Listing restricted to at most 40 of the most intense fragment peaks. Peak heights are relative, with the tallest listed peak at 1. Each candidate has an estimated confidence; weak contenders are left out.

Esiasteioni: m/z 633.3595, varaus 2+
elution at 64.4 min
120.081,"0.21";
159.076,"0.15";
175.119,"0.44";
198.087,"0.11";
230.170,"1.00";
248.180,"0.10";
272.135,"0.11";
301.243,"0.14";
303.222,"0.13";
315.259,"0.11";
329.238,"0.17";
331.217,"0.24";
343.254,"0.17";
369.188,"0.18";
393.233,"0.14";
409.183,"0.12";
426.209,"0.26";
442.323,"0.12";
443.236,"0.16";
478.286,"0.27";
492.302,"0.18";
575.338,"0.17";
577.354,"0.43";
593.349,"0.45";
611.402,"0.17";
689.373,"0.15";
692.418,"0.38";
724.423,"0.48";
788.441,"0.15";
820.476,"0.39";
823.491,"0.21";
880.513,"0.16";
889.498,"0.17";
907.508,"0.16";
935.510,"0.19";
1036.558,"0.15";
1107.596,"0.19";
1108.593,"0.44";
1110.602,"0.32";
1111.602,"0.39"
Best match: [+229.1629]-TFVFVGPNR
Match confidence: 99%
Calculated monoisotopic mass: 1264.7131 Da
Mass error: -6.8 ppm
Residues the ladder does not order: P7-N8
Fragment annotation: [(120.081, "F immonium"), (175.119, "y1"), (230.170, "whole tag"), (272.135, "y2-NH3"), (303.222, "a1"), (331.217, "b1"), (369.188, "y3-NH3"), (426.209, "y4-NH3"), (443.236, "y4"), (478.286, "b2"), (577.354, "b3"), (689.373, "y6"), (724.423, "b4"), (788.441, "y7"), (823.491, "b5"), (880.513, "b6"), (935.510, "y8")]

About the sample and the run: The origin of the sample is Equus caballus. Sample conditions: strain: Warmblood; material: gluteus medius muscle; mixed groups: myofibrillar myopathy and control horses in one TMT10 set; extract: RIPA buffer protein extract, tryptic peptides. Protease for the digest: trypsin. MS/MS acquired on Q Exactive HF.